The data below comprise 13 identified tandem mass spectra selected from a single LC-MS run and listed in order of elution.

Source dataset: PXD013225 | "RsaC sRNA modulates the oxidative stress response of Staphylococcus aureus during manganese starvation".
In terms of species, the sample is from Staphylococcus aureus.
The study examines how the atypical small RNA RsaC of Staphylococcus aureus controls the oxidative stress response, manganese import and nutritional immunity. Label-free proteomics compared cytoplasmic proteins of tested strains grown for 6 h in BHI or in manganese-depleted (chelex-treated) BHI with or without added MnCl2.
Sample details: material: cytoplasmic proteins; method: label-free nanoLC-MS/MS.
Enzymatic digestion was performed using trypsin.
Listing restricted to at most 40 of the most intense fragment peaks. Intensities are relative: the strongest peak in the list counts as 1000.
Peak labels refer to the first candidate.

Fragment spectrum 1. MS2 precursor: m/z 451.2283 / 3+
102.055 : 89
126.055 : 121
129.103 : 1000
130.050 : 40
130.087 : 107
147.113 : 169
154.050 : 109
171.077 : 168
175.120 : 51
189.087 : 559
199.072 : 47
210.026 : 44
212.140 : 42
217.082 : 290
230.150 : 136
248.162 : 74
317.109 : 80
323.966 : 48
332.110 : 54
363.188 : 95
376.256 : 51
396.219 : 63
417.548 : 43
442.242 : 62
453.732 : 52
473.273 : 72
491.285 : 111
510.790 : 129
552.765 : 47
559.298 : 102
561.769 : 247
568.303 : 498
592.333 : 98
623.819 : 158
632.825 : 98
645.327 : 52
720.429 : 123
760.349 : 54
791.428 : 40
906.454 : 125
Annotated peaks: 129.103 y1-18, 189.087 a2, 568.303 y10(2+), 217.082 b2, 147.113 y1, 623.819 y11-18(2+), 230.150 y2-18, 510.790 y9(2+), 720.429 y6, 491.285 y4, 130.087 y1-17, 559.298 y10-18(2+), 592.333 y5, 632.825 y11(2+), 102.055 Imm-E, 317.109 internal DSN, 248.162 y2, 473.273 y4-18, 332.110 b3, 760.349 b7, 376.256 y3, 199.072 b2-18, 552.765 b10(2+)
Proposed peptides: {"SEDSNVKTDKTK": 0.90}
Calculated mass: 1350.6627 Da; Intensity explained: 75%; Order not fixed by the main ion series: S4-V6

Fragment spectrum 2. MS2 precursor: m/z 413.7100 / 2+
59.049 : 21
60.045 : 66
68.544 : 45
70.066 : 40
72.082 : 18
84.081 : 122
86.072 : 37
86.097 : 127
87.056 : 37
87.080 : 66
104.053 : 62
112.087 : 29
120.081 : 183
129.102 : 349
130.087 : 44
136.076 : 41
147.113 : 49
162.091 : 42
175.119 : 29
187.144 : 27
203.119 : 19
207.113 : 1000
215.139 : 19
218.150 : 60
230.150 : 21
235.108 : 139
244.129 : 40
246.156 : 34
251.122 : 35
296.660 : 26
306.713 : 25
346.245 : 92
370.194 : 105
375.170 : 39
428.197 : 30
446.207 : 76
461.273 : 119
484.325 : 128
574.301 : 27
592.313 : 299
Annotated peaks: 207.113 a2, 129.102 y1-18, 592.313 y5, 120.081 Imm-F, 235.108 b2, 84.081 Imm-K-17, 461.273 y4, 370.194 y6(2+), 346.245 y3, 446.207 internal MDKA, 60.045 a1, 104.053 Imm-M, 218.150 y2, 147.113 y1, 130.087 y1-17, 244.129 internal DK, 375.170 internal MDK, 574.301 y5-18, 296.660 y5(2+)
Proposed peptides: {"SFMDKAK": 0.99}
Calculated mass: 825.4055 Da; Intensity explained: 77%; Order not fixed by the main ion series: none

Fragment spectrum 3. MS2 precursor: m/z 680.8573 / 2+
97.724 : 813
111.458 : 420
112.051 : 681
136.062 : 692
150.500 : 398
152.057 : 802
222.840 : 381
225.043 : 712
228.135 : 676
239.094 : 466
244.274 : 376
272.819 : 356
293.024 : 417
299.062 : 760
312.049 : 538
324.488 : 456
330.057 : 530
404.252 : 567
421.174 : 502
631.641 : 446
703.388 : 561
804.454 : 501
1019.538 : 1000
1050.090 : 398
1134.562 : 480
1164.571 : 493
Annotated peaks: 1019.538 y11, 228.135 b2, 404.252 y4, 804.454 y8
Proposed peptides: {"INNGGTTVAEGTVK": 0.90}
Calculated mass: 1359.6994 Da; Intensity explained: 19%; Order not fixed by the main ion series: I1-N2, G4-T6, T7-E10, G11-K14

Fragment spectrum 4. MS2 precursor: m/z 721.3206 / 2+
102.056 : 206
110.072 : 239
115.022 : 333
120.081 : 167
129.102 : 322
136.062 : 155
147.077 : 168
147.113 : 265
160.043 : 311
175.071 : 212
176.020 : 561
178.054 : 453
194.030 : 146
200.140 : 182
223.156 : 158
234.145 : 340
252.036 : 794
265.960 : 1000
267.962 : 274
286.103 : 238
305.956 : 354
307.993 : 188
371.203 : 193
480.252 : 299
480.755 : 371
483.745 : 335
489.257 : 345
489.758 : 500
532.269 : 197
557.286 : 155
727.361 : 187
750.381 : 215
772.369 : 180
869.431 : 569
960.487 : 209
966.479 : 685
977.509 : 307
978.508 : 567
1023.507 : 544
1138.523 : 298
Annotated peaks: 966.479 y8, 869.431 y7, 1023.507 y9, 234.145 y2, 483.745 y8(2+), 129.102 y1-18, 1138.523 y10, 147.113 y1, 110.072 Imm-H, 286.103 b3-18, 175.071 b2, 102.056 Imm-E, 371.203 y3, 772.369 y6, 147.077 a2, 557.286 y4
Proposed peptides: {"SSEDGPPTNWHSK": 0.99}
Calculated mass: 1440.6270 Da; Intensity explained: 37%; Order not fixed by the main ion series: T8-N9

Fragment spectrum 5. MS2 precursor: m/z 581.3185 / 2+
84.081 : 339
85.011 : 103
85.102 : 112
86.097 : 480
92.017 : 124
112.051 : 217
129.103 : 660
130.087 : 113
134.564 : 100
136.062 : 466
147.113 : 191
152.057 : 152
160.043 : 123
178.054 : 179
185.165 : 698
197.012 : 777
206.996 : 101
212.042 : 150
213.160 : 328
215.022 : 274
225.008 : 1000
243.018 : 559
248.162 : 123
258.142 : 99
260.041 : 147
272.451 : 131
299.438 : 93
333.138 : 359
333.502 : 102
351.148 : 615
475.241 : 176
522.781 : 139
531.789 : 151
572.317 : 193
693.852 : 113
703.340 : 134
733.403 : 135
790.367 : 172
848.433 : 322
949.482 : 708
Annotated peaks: 949.482 y8, 185.165 a2, 129.103 y1-18, 86.097 Imm-L/I, 84.081 Imm-K-17, 213.160 b2, 848.433 y7, 572.317 prec-18(2+), 147.113 y1, 475.241 y8(2+), 531.789 y9(2+), 522.781 y9-18(2+), 733.403 y6, 248.162 y2, 130.087 y1-17
Proposed peptides: {"VLTDDIEKTK": 0.90}
Calculated mass: 1160.6289 Da; Intensity explained: 43%; Order not fixed by the main ion series: D5-K8

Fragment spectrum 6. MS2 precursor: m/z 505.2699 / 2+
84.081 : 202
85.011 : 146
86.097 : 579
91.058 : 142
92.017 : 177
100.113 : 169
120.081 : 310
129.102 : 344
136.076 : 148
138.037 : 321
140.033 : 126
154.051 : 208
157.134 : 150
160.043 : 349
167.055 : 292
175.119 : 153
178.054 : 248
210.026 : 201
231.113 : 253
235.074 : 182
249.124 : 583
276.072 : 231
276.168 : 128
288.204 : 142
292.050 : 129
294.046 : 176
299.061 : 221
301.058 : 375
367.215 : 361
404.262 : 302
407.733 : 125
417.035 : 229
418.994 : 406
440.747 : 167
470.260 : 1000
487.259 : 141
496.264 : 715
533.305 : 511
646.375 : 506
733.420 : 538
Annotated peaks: 496.264 prec-18(2+), 249.124 a2, 86.097 Imm-L/I, 733.420 y6, 533.305 y4, 367.215 y6(2+), 120.081 Imm-F, 404.262 y3, 84.081 Imm-K-17, 440.747 y7(2+), 175.119 y1, 276.168 y2
Proposed peptides: {"EFSLEKTR": 0.99}
Calculated mass: 1008.5240 Da; Intensity explained: 39%; Order not fixed by the main ion series: S3-L4

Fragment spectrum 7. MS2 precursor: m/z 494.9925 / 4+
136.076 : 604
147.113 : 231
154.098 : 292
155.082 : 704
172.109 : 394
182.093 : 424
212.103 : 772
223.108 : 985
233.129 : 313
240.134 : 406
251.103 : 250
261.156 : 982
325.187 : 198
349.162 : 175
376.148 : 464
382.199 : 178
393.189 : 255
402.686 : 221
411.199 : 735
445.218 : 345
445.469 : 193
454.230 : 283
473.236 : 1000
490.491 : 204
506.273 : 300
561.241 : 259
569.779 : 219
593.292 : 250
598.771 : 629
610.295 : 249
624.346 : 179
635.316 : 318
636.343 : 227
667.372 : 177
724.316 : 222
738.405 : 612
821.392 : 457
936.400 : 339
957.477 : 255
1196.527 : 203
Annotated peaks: 473.236 y4, 261.156 y2, 212.103 internal PN, 411.199 b4, 598.771 y10(2+), 136.076 Imm-Y, 376.148 internal PYD, 821.392 y7, 182.093 b2-18, 172.109 a2, 445.218 y15(4+), 635.316 b6-18, 506.273 b5-18, 454.230 internal PNIE, 561.241 internal PNHPD, 393.189 b4-18, 593.292 y15(3+), 610.295 y5, 147.113 y1, 402.686 y7-17(2+), 569.779 b10-18(2+), 490.491 prec-18(4+), 1196.527 y10, 325.187 internal PNI, 445.469 y15(4+) isotope, 349.162 internal PNH
Proposed peptides: {"QAPNIEKPYDPNHPDNK": 0.99}
Calculated mass: 1975.9388 Da; Intensity explained: 67%; Order not fixed by the main ion series: Q1-A2, P3-N4, I5-K7, P8-D10, P11-N12, P14-D15

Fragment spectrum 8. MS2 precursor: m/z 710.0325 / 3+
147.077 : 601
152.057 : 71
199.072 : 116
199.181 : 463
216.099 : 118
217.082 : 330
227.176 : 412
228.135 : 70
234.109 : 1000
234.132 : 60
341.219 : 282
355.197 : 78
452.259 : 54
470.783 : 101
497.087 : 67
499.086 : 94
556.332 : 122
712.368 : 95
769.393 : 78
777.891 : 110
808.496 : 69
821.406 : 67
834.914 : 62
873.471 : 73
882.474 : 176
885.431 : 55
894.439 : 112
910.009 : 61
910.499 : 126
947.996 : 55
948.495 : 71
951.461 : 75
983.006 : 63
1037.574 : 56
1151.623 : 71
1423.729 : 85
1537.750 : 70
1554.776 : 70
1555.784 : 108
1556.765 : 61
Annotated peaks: 234.109 y2, 147.077 y1, 199.181 a2, 227.176 b2, 217.082 y2-17, 341.219 b3, 882.474 b18(2+), 216.099 y2-18, 894.439 y18(2+), 355.197 internal PEK, 951.461 y19(2+), 873.471 b18-18(2+), 948.495 b19(2+) isotope, 228.135 internal LN, 808.496 b7, 983.006 b20-17(2+), 885.431 y18-18(2+), 947.996 b19(2+)
Proposed peptides: {"ILNPEKLKQGGAQGGQSGMSQ": 0.90}
Calculated mass: 2127.0743 Da; Intensity explained: 69%; Order not fixed by the main ion series: P4-L7, K8-G18

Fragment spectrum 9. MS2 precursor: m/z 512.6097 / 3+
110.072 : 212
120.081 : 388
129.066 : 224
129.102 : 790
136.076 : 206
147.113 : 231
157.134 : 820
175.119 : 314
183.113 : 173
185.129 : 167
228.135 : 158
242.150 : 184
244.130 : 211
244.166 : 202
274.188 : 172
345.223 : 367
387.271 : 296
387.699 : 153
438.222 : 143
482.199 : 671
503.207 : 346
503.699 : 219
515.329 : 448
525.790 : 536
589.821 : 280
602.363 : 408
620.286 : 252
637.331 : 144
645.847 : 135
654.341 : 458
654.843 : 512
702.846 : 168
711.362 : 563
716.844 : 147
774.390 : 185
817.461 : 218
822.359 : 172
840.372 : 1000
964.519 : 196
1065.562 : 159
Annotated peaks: 654.843 y11(2+), 515.329 y4, 602.363 y5, 120.081 Imm-F, 175.119 y1, 387.271 y3, 129.066 b2, 817.461 y7, 964.519 y8, 274.188 y2, 1065.562 y9, 228.135 b3, 645.847 y11-18(2+)
Proposed peptides: {"GAVDKTFNTSQLVR": 0.99}
Calculated mass: 1534.8104 Da; Intensity explained: 29%; Order not fixed by the main ion series: G1-A2, D4-K5, N8-T9

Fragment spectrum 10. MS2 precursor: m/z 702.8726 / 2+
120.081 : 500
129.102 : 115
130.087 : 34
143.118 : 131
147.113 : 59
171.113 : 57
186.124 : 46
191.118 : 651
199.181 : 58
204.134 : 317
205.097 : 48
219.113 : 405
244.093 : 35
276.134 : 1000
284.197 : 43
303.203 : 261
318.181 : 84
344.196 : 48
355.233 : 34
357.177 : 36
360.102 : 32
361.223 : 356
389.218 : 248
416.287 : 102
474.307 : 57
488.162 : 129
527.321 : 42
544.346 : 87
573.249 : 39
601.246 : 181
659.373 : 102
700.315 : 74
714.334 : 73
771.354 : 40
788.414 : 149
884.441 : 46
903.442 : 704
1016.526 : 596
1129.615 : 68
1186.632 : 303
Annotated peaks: 276.134 b3, 903.442 y8, 191.118 a2, 1016.526 y9, 120.081 Imm-F, 219.113 b2, 361.223 a4, 204.134 y2, 1186.632 y11, 303.203 y3, 389.218 b4, 788.414 y7, 143.118 internal GL-28, 488.162 internal DEDQ, 129.102 y1-18, 659.373 y6, 416.287 y4, 544.346 y5, 318.181 internal FGL, 1129.615 y10, 147.113 y1, 171.113 internal GL, 205.097 internal FG, 186.124 y2-18, 284.197 internal GLI, 527.321 y5-17, 357.177 internal DQI, 244.093 internal DQ, 130.087 y1-17, 360.102 internal DED
Proposed peptides: {"AFGLIDEDQIVGK": 0.99}
Calculated mass: 1403.7296 Da; Intensity explained: 91%; Order not fixed by the main ion series: A1-F2

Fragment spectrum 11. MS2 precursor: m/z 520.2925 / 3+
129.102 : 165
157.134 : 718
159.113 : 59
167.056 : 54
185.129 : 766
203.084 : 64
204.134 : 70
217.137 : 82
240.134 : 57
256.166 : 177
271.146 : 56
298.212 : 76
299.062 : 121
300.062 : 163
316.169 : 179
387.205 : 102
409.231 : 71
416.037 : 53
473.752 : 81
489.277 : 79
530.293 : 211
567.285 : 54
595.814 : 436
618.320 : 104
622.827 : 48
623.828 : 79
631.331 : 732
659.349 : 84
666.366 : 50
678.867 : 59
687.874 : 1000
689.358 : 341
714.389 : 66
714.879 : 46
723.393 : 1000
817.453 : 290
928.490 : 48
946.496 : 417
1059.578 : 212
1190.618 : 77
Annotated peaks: 687.874 y12(2+), 723.393 y13(2+), 185.129 b2, 631.331 y11(2+), 157.134 a2, 595.814 y10(2+), 946.496 y8, 689.358 y6, 817.453 y7, 1059.578 y9, 530.293 y9(2+), 316.169 internal LAM, 256.166 internal ALA, 129.102 y1-18, 618.320 y5, 387.205 internal ALAM, 473.752 y8(2+), 489.277 y4, 1190.618 y10, 298.212 b3, 409.231 y7(2+), 204.134 y2, 714.389 y13-18(2+), 203.084 internal AM, 678.867 y12-18(2+), 928.490 y8-18, 714.879 y13-17(2+)
Proposed peptides: {"IALAMIEKAEREGK": 0.99}
Calculated mass: 1557.8549 Da; Intensity explained: 89%; Order not fixed by the main ion series: R11-E12, G13-K14

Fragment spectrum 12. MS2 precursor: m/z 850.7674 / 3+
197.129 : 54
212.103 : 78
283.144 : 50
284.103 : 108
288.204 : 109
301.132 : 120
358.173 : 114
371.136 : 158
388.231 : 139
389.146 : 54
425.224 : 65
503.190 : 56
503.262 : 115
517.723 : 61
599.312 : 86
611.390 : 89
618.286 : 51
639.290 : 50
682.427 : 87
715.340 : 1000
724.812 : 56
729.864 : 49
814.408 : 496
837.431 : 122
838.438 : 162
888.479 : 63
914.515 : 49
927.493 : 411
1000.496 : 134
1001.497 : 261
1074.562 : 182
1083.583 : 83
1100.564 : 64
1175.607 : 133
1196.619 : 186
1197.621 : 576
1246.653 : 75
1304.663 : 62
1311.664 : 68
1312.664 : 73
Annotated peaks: 715.340 y7, 814.408 y8, 927.493 y9, 1074.562 y10, 388.231 y4, 1175.607 y11, 301.132 y6-17(2+), 503.262 y5, 358.173 y7(2+), 611.390 b6, 682.427 b7, 1083.583 b11, 1246.653 b12, 1304.663 y12, 197.129 internal VP, 618.286 y6, 729.864 b14-18(2+)
Proposed peptides: {"GALKQLATNEGYETFIVPDDVGGR": 0.99}
Calculated mass: 2549.2762 Da; Intensity explained: 55%; Order not fixed by the main ion series: G1-L6, T8-G11, V21-R24

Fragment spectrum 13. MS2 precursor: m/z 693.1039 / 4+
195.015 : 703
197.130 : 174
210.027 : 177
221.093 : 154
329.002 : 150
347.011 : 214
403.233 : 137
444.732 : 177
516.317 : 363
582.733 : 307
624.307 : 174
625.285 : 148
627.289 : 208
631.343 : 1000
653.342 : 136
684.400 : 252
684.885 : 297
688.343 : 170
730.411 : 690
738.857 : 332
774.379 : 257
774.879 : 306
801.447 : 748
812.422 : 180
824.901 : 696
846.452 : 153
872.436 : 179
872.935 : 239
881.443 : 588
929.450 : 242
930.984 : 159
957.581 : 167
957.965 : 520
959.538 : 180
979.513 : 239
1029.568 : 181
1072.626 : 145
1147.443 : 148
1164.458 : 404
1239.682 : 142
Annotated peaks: 824.901 y14(2+), 881.443 y15(2+), 738.857 y12(2+), 774.879 y13(2+) isotope, 774.379 y13(2+), 872.935 y15-17(2+), 979.513 y17(2+), 627.289 b5, 812.422 b7, 872.436 y15-18(2+), 444.732 y7(2+), 624.307 y10(2+), 688.343 y11(2+), 930.984 y16(2+), 653.342 y17(3+)
Proposed peptides: {"(-17.03)-QC(+57.02)NKLGKPVITATQMLDSMQRNPR": 0.90}
Calculated mass: 2768.3884 Da; Intensity explained: 34%; Order not fixed by the main ion series: Q1-L5, G6-K7, M15-D17, S18-R24
Probable second peptide in the scan: YGNNDDRVDDIAVDLVER/3 at m/z 693.33, with 221.093 b2, 403.233 y3, 516.317 y4, 631.343 y5, 730.411 y6, 801.447 y7, 1029.568 y9, 1164.458 b10